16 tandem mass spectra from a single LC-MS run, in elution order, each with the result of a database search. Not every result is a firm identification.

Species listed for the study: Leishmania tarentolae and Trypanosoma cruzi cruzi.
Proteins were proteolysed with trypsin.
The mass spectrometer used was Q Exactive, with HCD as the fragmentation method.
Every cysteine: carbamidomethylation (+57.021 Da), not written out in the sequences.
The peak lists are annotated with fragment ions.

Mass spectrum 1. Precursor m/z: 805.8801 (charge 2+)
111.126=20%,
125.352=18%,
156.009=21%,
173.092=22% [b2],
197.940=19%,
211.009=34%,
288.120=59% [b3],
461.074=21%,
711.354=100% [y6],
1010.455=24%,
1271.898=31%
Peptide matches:
1. TADVQEQQPTNHSR [tentative]

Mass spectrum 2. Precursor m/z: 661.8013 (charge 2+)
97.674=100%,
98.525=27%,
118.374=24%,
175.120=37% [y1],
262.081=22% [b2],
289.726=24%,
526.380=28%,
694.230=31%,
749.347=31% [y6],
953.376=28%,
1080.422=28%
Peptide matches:
1. CTQALQASCQR [good]

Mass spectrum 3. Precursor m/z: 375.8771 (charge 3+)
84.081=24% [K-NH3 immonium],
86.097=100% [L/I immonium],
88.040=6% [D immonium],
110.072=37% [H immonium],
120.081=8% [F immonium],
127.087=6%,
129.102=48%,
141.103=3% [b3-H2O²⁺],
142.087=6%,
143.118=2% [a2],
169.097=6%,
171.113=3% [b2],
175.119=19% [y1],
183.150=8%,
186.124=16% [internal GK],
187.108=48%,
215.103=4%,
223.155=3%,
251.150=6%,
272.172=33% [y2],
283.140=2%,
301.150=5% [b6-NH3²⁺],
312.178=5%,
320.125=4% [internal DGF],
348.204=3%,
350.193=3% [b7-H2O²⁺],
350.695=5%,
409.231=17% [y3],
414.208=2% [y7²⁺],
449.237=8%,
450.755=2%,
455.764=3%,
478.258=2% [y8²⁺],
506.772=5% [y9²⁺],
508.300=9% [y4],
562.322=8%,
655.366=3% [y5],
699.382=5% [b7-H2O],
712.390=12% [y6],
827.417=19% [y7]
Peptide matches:
1. IGKDGFVHPR [firm]

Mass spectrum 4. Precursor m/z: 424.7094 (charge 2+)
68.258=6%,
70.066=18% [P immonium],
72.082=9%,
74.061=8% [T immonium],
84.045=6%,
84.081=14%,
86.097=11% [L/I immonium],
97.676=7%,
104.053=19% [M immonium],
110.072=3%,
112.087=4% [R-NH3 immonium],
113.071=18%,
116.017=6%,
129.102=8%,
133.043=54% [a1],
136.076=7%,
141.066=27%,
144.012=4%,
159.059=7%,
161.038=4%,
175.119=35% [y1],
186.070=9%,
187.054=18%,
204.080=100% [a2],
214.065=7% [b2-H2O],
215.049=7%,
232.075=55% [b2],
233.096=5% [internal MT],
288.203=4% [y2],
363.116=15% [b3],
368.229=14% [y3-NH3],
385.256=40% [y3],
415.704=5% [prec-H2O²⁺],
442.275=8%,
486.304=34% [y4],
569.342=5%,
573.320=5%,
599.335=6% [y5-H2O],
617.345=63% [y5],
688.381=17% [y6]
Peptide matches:
1. CAMTPIR [firm]

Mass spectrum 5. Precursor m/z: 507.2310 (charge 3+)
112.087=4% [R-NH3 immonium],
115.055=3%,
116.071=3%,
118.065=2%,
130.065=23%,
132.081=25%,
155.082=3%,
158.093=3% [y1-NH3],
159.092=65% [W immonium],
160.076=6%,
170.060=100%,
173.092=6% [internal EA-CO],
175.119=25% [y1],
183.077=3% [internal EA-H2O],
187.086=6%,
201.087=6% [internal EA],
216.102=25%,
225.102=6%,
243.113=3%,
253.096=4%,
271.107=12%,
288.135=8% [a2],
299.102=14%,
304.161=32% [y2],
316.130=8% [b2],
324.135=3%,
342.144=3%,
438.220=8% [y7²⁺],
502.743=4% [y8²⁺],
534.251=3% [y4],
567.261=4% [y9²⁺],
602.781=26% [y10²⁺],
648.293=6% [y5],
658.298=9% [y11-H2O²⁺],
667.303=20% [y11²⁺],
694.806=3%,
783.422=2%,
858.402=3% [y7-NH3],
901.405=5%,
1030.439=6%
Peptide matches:
1. WEAEEARNTEER [firm]

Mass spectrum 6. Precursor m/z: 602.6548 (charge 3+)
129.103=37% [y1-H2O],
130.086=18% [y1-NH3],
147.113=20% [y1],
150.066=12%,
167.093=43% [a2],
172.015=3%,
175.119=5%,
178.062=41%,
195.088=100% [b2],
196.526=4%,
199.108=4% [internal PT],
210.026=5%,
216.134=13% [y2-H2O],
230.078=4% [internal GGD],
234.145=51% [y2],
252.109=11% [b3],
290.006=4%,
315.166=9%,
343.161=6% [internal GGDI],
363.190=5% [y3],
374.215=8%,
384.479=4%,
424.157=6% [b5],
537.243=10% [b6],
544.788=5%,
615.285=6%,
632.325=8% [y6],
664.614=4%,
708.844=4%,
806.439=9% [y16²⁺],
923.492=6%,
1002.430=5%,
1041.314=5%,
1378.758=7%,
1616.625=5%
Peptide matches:
1. GHGGDIIVARPTPTAESK [good]

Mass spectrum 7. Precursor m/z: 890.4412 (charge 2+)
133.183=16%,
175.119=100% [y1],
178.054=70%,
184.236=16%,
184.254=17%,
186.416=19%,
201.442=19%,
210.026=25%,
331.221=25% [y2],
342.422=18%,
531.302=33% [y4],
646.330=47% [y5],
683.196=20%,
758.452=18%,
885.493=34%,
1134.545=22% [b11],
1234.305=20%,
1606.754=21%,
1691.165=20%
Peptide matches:
1. AVQQALEHAADDAERR [good]

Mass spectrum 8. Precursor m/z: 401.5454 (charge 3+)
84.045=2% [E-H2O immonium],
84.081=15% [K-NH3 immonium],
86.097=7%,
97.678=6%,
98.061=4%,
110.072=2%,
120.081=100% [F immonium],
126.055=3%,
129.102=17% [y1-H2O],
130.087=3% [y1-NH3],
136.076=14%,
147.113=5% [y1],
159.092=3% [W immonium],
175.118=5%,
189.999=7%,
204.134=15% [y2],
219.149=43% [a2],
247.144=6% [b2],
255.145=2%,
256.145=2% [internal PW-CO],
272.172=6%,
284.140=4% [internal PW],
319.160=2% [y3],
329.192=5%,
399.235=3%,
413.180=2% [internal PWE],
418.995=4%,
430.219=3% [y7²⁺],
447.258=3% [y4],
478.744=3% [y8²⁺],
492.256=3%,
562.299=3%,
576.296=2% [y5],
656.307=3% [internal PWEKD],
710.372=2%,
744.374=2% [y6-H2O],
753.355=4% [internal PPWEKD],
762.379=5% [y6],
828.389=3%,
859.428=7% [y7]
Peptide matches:
1. FVPPWEKDGK [firm]
Likely interfering peptide: RLEYFYGPR (3+, m/z 400.88): y1 at 175.118, y2 at 272.172, y3 at 329.192, b3 at 399.235, y4 at 492.256, b4 at 562.299

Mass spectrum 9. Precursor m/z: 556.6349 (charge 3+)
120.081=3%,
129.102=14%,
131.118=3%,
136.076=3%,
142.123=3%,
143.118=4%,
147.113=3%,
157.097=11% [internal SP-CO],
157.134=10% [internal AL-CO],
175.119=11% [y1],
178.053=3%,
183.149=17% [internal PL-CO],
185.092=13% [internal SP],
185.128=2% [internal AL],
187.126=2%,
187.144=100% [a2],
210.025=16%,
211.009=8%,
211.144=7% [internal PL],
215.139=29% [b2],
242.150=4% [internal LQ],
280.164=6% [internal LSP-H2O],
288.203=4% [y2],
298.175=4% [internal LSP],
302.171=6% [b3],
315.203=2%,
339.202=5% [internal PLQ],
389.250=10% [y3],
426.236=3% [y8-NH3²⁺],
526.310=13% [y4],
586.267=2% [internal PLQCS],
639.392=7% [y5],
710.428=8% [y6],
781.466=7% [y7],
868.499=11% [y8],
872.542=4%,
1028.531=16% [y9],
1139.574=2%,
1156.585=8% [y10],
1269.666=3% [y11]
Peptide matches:
1. TLSPLQCSAALHTLR [firm]

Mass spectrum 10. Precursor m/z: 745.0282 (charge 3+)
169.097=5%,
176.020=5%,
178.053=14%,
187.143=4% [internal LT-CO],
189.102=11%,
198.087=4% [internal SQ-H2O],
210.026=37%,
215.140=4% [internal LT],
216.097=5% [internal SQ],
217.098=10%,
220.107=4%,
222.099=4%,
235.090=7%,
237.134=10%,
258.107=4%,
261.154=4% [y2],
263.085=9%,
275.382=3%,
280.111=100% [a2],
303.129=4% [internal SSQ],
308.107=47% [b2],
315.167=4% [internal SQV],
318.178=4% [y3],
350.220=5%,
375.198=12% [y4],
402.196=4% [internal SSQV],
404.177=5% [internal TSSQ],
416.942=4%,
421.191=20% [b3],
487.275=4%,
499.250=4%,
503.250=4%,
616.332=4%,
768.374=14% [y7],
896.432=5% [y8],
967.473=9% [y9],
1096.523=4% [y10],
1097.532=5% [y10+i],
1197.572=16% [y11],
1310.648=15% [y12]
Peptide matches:
1. CFLTSSQVLTEAQHQQGGNK [firm]

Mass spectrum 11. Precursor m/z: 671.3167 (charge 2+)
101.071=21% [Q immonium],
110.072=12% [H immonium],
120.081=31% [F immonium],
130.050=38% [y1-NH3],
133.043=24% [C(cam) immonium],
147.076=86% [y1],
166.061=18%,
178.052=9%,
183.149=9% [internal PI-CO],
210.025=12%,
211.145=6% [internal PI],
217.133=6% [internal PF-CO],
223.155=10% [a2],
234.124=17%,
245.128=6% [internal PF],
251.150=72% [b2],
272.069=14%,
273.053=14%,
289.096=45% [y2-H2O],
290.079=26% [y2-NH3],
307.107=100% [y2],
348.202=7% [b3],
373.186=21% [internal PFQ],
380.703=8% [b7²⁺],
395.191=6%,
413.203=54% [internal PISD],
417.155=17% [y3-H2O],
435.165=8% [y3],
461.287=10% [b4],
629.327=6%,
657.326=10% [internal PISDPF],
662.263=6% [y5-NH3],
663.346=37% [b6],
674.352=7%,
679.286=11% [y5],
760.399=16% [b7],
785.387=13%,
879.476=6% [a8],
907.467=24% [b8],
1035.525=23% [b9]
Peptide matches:
1. LHPISDPFQCQ [firm]

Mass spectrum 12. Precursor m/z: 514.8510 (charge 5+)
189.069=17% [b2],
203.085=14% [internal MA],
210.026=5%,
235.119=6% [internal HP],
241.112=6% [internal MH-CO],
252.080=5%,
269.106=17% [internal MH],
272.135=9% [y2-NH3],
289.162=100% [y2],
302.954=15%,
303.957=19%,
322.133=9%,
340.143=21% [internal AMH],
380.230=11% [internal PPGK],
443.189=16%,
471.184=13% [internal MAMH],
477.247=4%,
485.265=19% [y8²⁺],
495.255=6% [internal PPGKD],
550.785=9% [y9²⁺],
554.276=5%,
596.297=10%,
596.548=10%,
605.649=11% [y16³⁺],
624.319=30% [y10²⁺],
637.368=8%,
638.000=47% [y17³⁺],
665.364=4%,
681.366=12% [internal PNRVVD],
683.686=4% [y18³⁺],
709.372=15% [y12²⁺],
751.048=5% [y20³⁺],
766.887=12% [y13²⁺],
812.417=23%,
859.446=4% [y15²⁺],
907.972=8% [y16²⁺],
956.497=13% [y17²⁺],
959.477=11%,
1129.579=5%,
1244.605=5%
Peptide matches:
1. GMMAMHPPGKDGIFMPNRVVDNR [firm]

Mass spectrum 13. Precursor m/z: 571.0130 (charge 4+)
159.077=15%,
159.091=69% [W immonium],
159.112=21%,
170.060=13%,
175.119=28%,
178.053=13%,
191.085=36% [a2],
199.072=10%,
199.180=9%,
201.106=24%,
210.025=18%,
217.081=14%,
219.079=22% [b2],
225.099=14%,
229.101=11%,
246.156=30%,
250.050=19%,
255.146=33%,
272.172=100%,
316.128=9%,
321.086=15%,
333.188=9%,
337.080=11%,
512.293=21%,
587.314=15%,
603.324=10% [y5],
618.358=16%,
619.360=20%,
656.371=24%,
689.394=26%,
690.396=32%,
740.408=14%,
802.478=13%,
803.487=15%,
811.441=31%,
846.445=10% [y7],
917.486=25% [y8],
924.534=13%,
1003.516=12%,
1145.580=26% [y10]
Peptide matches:
1. SMTDAEWESVPMADKHAFTK [good]

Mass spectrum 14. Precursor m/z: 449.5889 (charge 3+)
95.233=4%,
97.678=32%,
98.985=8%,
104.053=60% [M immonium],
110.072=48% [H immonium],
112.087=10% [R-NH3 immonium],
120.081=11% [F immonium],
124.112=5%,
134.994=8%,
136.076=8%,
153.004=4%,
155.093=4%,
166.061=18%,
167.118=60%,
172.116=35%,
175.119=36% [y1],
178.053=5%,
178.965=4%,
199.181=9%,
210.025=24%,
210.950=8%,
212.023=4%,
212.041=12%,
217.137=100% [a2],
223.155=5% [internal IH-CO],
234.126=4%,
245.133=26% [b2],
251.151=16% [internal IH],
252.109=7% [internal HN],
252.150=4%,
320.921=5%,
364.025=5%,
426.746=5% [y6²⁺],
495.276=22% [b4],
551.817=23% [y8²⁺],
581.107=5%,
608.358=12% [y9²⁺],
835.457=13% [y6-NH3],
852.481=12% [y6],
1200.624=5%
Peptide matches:
1. MLIHNFIFRR [good]

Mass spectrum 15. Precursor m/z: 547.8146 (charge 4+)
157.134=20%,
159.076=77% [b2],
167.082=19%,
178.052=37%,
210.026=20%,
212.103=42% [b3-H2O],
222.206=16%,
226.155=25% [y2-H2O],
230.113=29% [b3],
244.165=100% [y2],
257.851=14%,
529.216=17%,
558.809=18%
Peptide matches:
1. ASAAAPTLHAILYHALVMIPK [tentative]

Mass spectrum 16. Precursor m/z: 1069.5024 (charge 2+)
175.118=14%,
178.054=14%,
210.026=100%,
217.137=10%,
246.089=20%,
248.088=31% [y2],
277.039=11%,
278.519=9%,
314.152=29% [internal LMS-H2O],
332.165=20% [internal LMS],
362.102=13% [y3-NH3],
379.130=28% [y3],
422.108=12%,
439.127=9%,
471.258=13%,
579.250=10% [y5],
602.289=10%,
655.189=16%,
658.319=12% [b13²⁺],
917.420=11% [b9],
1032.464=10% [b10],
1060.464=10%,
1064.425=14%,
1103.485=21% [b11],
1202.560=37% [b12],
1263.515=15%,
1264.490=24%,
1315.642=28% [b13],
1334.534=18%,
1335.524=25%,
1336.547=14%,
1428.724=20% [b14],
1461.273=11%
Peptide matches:
1. SSADAEDKLDAVLLMSLMND [good]